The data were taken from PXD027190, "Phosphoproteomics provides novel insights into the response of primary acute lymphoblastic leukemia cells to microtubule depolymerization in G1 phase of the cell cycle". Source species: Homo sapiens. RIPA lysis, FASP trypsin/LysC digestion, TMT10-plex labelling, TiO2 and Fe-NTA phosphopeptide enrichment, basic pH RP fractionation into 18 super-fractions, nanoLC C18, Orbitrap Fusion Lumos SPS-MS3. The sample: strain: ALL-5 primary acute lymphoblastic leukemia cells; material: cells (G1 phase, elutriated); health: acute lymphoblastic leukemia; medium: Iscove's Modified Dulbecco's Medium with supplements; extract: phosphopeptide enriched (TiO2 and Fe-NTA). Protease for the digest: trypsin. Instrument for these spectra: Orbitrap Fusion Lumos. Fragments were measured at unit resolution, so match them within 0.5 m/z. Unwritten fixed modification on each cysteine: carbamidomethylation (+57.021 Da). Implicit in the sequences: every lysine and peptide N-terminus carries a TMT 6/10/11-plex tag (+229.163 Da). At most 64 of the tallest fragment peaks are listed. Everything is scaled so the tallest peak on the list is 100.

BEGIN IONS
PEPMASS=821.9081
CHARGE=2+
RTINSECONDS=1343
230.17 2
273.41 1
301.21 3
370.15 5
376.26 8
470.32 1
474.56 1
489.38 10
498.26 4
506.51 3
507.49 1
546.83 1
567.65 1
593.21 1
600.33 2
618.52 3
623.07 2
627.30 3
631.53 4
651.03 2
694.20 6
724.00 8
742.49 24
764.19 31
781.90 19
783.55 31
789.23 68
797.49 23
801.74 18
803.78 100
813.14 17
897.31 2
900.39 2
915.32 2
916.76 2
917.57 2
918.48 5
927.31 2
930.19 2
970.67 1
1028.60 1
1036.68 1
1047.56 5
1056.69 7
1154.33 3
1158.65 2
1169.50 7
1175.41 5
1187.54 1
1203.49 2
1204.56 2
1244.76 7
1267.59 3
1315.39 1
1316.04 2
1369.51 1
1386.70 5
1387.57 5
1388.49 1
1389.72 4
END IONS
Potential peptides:
* AS[+79.9663]QEDANEIK: 0.99
Mods: phosphorylation on S2
Chemical formula: C60[13C]8H114N15[15N]2O27P
Monoisotopic mass: 1641.8017 Da
Precursor error: -0.0 ppm
Explained intensity: 22%
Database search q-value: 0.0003
From protein: E3 ubiquitin-protein ligase BRE1A (RNF20, Q5VTR2)
Location: 552-561
Taxon: Homo sapiens
Residues the ladder does not order: S2-Q3, D5-N7
Annotated peaks: 301.21 = b1; 370.15 = b2-H3PO4; 376.26 = y1; 489.38 = y2; 498.26 = b3-H3PO4; 618.52 = y3; 627.30 = b4-H3PO4; 742.49 = b5-H3PO4; 813.14 = precursor-H2O++; 918.48 = y6; 927.31 = b7-H3PO4; 1047.56 = y7; 1154.33 = b8; 1169.50 = b9-H3PO4; 1244.76 = y9-H3PO4; 1267.59 = b9